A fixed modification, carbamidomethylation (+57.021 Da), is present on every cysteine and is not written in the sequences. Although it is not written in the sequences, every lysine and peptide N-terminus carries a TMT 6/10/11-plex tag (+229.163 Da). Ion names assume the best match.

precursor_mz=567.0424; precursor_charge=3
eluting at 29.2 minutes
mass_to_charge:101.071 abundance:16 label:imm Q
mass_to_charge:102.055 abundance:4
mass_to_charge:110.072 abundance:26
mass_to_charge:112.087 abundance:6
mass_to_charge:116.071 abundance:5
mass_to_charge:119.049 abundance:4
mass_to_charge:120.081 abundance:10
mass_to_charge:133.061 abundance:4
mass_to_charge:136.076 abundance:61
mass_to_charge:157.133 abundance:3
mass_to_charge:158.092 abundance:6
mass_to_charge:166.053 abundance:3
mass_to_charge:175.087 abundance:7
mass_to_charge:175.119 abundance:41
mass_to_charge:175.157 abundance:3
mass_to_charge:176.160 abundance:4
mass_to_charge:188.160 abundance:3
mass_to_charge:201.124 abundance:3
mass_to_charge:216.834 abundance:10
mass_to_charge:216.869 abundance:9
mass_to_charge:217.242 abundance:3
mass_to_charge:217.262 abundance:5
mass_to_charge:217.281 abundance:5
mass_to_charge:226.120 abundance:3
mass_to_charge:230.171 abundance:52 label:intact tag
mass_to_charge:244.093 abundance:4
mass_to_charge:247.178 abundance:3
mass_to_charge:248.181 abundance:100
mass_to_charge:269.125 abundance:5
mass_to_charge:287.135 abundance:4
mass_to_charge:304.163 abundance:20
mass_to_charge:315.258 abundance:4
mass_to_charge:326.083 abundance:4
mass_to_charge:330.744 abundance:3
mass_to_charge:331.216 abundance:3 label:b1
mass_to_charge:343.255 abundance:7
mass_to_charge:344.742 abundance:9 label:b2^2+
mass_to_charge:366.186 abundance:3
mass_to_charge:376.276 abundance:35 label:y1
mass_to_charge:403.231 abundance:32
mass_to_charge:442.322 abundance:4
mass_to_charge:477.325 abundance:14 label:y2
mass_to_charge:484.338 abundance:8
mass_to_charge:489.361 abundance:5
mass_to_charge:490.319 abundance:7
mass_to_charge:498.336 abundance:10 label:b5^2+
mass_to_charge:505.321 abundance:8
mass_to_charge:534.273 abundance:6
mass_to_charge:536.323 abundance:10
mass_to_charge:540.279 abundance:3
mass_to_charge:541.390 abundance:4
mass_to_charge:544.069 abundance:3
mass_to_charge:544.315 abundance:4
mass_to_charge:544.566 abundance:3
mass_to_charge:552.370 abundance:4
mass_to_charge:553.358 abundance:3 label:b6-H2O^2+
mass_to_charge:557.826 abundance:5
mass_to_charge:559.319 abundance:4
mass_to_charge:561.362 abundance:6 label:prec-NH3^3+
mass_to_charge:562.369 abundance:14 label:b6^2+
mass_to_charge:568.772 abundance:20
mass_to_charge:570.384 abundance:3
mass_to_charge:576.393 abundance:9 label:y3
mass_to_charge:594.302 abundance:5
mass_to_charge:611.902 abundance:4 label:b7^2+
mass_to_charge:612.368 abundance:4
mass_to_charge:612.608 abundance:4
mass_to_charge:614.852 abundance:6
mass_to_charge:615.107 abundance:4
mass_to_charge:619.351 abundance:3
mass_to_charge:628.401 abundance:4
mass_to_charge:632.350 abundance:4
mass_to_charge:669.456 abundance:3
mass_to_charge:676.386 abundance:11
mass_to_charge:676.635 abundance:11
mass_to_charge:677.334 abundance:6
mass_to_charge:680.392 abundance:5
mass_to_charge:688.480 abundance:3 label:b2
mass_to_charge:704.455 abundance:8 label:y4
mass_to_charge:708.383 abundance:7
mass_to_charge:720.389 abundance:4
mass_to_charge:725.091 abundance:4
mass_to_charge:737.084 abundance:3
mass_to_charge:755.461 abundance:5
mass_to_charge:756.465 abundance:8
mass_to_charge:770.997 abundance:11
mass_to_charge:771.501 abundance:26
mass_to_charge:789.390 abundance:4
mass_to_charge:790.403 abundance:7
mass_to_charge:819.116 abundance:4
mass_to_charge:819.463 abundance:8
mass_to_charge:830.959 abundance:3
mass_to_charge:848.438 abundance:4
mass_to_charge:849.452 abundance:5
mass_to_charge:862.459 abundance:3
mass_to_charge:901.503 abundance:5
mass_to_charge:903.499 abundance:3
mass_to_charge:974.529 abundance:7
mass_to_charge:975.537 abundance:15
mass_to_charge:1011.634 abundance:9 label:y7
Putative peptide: TKPPLQVTK, probability 0.90
Elemental formula: C70[13C]12H142N15[15N]3O19
Theoretical neutral mass: 1698.1012 Da
Error: +2.4 ppm
Share of listed intensity explained: 21%
Bonds covered: 6 of 8
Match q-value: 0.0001
Protein's organism: Rattus norvegicus

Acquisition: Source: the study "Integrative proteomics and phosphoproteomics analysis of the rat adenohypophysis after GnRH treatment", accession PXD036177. The sample under study is from Rattus norvegicus. Sample conditions: material: adenohypophysis; multiplexed conditions: negative control and GnRH (gonadorelin) treated. Protease for the digest: trypsin. Run on Q Exactive HF, fragmented with HCD.